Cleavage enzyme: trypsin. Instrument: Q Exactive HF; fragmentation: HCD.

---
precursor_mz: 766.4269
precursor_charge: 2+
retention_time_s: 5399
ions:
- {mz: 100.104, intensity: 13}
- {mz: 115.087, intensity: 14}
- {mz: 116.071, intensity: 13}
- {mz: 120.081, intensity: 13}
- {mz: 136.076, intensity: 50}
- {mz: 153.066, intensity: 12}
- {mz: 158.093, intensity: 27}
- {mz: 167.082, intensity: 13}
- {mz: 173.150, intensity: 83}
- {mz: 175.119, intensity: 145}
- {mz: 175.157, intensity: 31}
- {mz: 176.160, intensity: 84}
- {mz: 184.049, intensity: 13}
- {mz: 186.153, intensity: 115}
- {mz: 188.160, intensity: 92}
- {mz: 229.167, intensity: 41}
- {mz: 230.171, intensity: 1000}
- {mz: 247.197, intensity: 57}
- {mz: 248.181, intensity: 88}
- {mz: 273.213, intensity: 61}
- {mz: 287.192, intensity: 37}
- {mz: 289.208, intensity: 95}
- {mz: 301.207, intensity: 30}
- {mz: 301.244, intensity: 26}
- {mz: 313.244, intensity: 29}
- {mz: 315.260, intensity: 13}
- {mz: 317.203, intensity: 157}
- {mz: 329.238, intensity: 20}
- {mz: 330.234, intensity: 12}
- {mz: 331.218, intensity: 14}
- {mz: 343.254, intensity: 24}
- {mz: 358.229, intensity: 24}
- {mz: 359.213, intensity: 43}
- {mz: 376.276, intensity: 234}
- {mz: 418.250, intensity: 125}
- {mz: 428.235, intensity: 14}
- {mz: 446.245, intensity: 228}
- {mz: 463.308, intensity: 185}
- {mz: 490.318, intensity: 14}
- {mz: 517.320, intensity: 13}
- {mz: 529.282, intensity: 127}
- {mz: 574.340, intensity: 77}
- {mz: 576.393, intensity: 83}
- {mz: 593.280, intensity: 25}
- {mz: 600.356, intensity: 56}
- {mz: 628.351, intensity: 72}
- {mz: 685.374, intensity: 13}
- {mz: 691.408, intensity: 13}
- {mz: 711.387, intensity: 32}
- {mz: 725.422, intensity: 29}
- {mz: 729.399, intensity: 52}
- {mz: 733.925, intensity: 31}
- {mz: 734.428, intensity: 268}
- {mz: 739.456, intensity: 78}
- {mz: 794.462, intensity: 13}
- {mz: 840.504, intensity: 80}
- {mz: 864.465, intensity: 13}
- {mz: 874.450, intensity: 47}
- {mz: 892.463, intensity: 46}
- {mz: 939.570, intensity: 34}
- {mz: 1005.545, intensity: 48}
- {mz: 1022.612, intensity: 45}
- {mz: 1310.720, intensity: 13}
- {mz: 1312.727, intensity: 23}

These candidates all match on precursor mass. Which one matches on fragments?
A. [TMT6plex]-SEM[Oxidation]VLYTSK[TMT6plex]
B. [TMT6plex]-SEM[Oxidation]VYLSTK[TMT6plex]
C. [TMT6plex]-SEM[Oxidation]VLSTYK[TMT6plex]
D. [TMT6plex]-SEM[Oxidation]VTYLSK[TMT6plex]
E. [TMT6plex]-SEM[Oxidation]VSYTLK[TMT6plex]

Choose D, [TMT6plex]-SEM[Oxidation]VTYLSK[TMT6plex]. Matched b and y fragment ions: 7 for A, 6 for B, 7 for C, 9 for D and 6 for E.

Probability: 0.99
Assigned peaks: {"Imm-Y": 136.076, "intact tag": 230.171, "a1": 289.208, "b1": 317.203, "y1": 376.276, "a2": 418.250, "b2-H2O": 428.235, "b2": 446.245, "y2": 463.308, "b3-CH4SO": 529.282, "y3": 576.393, "b3": 593.280, "b4-CH4SO": 628.351, "b5-CH4SO": 729.399, "prec-CH4SO²⁺": 734.428, "y4": 739.456, "y5": 840.504, "b6-CH4SO": 892.463, "y6": 939.570, "b7-CH4SO": 1005.545, "y7-CH4SO": 1022.612}